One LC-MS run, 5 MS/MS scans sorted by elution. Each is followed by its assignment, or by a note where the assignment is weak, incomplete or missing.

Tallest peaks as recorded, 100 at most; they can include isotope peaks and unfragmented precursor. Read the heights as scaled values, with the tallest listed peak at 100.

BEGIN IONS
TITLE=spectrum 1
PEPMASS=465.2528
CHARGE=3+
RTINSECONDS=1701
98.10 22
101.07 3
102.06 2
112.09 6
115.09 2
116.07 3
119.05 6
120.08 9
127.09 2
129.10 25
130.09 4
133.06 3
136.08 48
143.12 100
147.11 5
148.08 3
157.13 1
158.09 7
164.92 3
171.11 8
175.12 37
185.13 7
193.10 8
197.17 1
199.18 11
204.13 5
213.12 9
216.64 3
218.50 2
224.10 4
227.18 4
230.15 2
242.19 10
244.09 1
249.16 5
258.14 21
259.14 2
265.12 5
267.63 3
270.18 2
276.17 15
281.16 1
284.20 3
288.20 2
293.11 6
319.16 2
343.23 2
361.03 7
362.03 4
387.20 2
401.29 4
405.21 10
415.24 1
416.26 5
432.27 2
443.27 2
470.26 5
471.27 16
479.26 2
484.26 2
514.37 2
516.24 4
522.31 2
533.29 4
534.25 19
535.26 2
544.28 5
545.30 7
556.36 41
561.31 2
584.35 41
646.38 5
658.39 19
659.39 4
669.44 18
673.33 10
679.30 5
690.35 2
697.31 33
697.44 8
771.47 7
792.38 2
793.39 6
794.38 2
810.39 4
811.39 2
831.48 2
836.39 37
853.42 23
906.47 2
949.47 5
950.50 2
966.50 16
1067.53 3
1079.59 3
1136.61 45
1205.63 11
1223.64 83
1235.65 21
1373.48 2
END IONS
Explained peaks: [(102.06, "immonium E"), (112.09, "immonium R-NH3"), (136.08, "immonium Y"), (158.09, "y1-NH3"), (175.12, "y1"), (258.14, "int ISG"), (259.14, "y2-NH3"), (267.63, "y4²⁺"), (276.17, "y2"), (284.20, "int GLI"), (387.20, "y3-H2O"), (405.21, "y3"), (443.27, "a4"), (471.27, "b4"), (516.24, "y4-H2O"), (534.25, "y4"), (535.26, "y4 iso1"), (556.36, "a5"), (584.35, "b5"), (669.44, "a6"), (679.30, "y5-H2O"), (697.31, "y5"), (697.44, "b6"), (792.38, "y6-H2O"), (793.39, "y6-NH3"), (810.39, "y6"), (811.39, "y6 iso1"), (1067.53, "y9")]
Match: [Carbamidomethyl]-RISGLIYEETR [likely]

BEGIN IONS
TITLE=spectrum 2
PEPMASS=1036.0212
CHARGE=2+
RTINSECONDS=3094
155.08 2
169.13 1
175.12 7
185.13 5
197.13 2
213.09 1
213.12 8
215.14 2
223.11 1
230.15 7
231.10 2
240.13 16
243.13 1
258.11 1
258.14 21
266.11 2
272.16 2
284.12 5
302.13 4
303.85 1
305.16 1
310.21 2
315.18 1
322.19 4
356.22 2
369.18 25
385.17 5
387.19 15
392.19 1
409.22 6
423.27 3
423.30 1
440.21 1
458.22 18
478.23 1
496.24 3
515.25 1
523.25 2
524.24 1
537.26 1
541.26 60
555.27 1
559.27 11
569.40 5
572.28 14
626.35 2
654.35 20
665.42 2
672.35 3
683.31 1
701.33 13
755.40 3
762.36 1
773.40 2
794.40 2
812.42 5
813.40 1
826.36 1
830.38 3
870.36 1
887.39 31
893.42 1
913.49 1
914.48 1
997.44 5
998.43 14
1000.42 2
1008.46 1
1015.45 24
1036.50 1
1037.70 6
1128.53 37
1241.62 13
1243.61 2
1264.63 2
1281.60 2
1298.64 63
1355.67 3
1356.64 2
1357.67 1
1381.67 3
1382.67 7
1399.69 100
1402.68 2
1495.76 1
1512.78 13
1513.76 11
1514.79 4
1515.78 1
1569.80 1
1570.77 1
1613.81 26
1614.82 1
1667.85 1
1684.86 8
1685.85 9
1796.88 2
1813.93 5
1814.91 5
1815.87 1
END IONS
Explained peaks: [(175.12, "y1"), (197.13, "int TI-H2O"), (213.09, "int TE-H2O"), (215.14, "int TI"), (230.15, "a2"), (231.10, "int TE"), (240.13, "b2-H2O"), (258.14, "b2"), (272.16, "int ITG"), (284.12, "int TEA-H2O"), (302.13, "int TEA"), (305.16, "y2-NH3"), (322.19, "y2"), (369.18, "b3-H2O"), (387.19, "b3"), (392.19, "y3-NH3"), (409.22, "y3"), (440.21, "b4-H2O"), (458.22, "b4"), (541.26, "b5-H2O"), (559.27, "b5"), (572.28, "y4"), (654.35, "b6-H2O"), (672.35, "b6"), (683.31, "y5-H2O"), (701.33, "y5"), (755.40, "b7-H2O"), (773.40, "b7"), (812.42, "b8-H2O"), (870.36, "y7-NH3"), (887.39, "y7"), (997.44, "y8-H2O"), (998.43, "y8-NH3"), (1015.45, "y8"), (1128.53, "y9"), (1241.62, "y10"), (1281.60, "y11-NH3"), (1298.64, "y11"), (1381.67, "y12-H2O"), (1382.67, "y12-NH3"), (1399.69, "y12"), (1495.76, "y13-NH3"), (1512.78, "y13"), (1613.81, "y14"), (1614.82, "y14 iso1"), (1684.86, "y15"), (1685.85, "y15 iso1"), (1796.88, "y16-NH3")]
Match: [Carbamidomethyl]-VTEATITGLIQGEEYSFR [likely]

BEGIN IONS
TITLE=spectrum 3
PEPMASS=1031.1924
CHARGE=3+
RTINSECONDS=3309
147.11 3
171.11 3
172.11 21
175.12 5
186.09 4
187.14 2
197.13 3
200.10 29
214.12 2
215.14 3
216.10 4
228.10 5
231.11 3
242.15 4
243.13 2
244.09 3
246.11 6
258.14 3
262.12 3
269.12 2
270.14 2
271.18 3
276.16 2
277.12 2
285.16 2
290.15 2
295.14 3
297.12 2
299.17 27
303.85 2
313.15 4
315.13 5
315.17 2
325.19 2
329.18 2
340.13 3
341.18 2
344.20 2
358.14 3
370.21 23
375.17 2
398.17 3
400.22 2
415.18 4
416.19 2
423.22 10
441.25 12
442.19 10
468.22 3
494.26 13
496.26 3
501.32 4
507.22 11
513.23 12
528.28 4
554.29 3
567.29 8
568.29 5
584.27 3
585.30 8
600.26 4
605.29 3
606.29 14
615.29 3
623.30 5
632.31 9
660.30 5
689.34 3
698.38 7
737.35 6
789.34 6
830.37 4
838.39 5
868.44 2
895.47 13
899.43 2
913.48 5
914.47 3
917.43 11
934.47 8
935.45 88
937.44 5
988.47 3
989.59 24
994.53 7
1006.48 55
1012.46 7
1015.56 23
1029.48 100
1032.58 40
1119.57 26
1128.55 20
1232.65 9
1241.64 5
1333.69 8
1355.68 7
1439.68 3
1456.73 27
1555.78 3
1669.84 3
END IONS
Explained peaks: [(147.11, "y1"), (171.11, "int AV"), (172.11, "a2"), (186.09, "int GQ"), (187.14, "int TL-CO"), (197.13, "int TL-H2O"), (200.10, "b2"), (215.14, "int TL"), (216.10, "int NT"), (242.15, "int AVA"), (243.13, "int LE"), (244.09, "int NE"), (258.14, "y2-H2O"), (270.14, "int APT"), (271.18, "a3"), (276.16, "y2"), (277.12, "int FE"), (285.16, "int GLN"), (295.14, "int PTN-H2O"), (297.12, "int NEA-H2O"), (299.17, "b3"), (313.15, "int PTN"), (315.13, "int NEA"), (315.17, "int NTV"), (329.18, "int LNT"), (358.14, "int GDGQ"), (370.21, "b4"), (415.18, "int LEGD"), (416.19, "int LEGD iso1"), (423.22, "y3"), (441.25, "b5"), (442.19, "int PTNE"), (468.22, "y8²⁺"), (494.26, "y4"), (513.23, "int PTNEA"), (528.28, "b6"), (567.29, "b7-H2O"), (585.30, "b7"), (605.29, "y5-H2O"), (623.30, "y5"), (660.30, "int PTNEAF"), (698.38, "b8"), (737.35, "y6"), (838.39, "y7"), (895.47, "b10-H2O"), (913.48, "b10"), (917.43, "y8-H2O"), (935.45, "y8"), (988.47, "y9-H2O"), (994.53, "b11-H2O"), (1006.48, "y9"), (1119.57, "y10"), (1232.65, "y11"), (1333.69, "y12")]
Match: [Carbamidomethyl]-AAVAASGLNTVLEGDGQFTLLAPTNEAFEK [likely]

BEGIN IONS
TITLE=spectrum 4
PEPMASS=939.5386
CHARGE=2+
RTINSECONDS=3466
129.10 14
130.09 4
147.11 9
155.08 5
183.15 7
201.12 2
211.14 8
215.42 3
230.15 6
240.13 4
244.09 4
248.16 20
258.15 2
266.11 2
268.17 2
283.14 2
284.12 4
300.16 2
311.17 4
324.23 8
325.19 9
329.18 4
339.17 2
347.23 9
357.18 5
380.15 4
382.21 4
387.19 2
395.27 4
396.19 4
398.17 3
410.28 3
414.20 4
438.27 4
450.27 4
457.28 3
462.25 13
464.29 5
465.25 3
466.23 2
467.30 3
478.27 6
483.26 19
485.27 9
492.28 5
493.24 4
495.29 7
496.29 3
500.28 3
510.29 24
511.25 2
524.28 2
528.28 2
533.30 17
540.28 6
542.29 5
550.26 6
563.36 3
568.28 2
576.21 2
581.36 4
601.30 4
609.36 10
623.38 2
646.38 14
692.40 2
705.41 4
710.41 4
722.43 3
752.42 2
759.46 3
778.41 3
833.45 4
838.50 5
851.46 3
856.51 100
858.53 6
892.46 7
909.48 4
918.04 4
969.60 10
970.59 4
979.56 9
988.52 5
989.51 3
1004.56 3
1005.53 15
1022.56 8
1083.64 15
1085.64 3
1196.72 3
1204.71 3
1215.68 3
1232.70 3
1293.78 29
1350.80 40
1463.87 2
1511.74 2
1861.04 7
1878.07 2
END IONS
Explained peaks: [(129.10, "y1-H2O"), (130.09, "y1-NH3"), (147.11, "y1"), (155.08, "int GP"), (183.15, "int PL-CO"), (201.12, "int VT"), (211.14, "int PL"), (230.15, "y2-H2O"), (244.09, "int EGG"), (248.16, "y2"), (268.17, "int LGP"), (283.14, "b2-H2O"), (284.12, "b2-NH3"), (300.16, "int LAD"), (324.23, "int IPL"), (325.19, "int PLN"), (347.23, "y3"), (357.18, "int EGGL"), (382.21, "int GPLN"), (387.19, "int ADVT"), (395.27, "int PLLA"), (398.17, "b4-NH3"), (438.27, "int PLNI"), (462.25, "y4"), (510.29, "int PLLAD"), (511.25, "b5-NH3"), (528.28, "b5"), (533.30, "y5"), (568.28, "b6-NH3"), (609.36, "int PLLADV"), (646.38, "y6"), (759.46, "y7"), (778.41, "b8-NH3"), (838.50, "y8-H2O"), (856.51, "y8"), (892.46, "b9-NH3"), (909.48, "b9"), (969.60, "y9"), (1004.56, "b10-H2O"), (1005.53, "b10-NH3"), (1022.56, "b10"), (1083.64, "y10"), (1196.72, "y11"), (1204.71, "a12"), (1215.68, "b12-NH3"), (1232.70, "b12"), (1293.78, "y12"), (1350.80, "y13"), (1463.87, "y14"), (1878.07, "precursor")]
Match: [Carbamyl]-KEGGLGPLNIPLLADVTK [very likely]
Calculated mass: 1877.0622 Da | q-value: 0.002 | Organism: Mus musculus | Order not fixed by the main ion series: K1-G4

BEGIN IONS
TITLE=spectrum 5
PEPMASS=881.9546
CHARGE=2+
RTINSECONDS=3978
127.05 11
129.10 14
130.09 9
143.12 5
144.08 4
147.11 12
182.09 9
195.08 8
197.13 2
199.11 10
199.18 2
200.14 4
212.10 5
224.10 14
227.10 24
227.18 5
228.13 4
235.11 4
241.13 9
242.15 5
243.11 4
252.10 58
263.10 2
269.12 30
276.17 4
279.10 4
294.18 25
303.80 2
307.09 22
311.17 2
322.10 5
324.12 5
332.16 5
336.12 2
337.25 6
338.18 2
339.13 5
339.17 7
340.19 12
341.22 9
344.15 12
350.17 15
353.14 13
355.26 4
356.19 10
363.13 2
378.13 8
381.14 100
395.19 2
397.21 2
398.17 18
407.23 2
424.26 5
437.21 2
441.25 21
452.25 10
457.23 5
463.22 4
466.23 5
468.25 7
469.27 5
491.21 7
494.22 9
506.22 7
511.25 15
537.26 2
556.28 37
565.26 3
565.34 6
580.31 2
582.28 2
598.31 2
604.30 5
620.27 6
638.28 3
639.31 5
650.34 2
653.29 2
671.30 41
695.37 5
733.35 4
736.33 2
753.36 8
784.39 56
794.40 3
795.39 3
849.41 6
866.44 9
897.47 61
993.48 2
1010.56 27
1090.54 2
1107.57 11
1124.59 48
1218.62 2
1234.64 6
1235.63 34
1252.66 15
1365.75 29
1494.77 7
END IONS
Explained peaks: [(129.10, "y1-H2O"), (130.09, "y1-NH3"), (144.08, "a1"), (147.11, "y1"), (199.11, "int PE-CO"), (199.18, "int LL-CO"), (200.14, "int NL-CO"), (227.10, "int PE"), (227.18, "int LL"), (228.13, "int NL"), (235.11, "int DF-CO"), (241.13, "a2"), (242.15, "int LQ"), (243.11, "int QN"), (252.10, "b2-NH3"), (263.10, "int DF"), (269.12, "b2"), (276.17, "y2-H2O"), (294.18, "y2"), (340.19, "int PEL"), (344.15, "int LDD"), (356.19, "int LQN"), (378.13, "int DDF"), (381.14, "b3-NH3"), (398.17, "b3"), (441.25, "y3"), (457.23, "int LLDD"), (468.25, "int PELQ"), (491.21, "int LDDF"), (494.22, "b4-NH3"), (511.25, "b4"), (556.28, "y4"), (639.31, "b5"), (653.29, "y5-H2O"), (671.30, "y5"), (695.37, "int PELQNL"), (736.33, "b6-NH3"), (753.36, "b6"), (784.39, "y6"), (849.41, "b7-NH3"), (866.44, "b7"), (897.47, "y7"), (1010.56, "y8"), (1107.57, "y9-NH3"), (1124.59, "y9"), (1234.64, "y10-H2O"), (1235.63, "y10-NH3"), (1252.66, "y10"), (1365.75, "y11"), (1494.77, "y12")]
Match: [Carbamidomethyl]-NPELQNLLLDDFFK [long shot]

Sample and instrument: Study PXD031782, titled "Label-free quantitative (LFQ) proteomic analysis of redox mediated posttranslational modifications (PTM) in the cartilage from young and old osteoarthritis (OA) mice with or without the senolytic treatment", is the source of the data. The analysed material came from Mus musculus. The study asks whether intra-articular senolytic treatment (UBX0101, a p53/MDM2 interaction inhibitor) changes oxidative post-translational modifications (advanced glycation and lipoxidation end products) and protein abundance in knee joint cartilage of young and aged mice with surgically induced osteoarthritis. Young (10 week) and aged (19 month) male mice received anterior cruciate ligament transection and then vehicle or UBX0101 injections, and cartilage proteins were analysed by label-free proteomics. Sample details: strain: C57BL/6; material: knee joint cartilage; health: osteoarthritis (anterior cruciate ligament transection). The digest was prepared with trypsin. Tandem mass spectra were obtained on Q Exactive HF.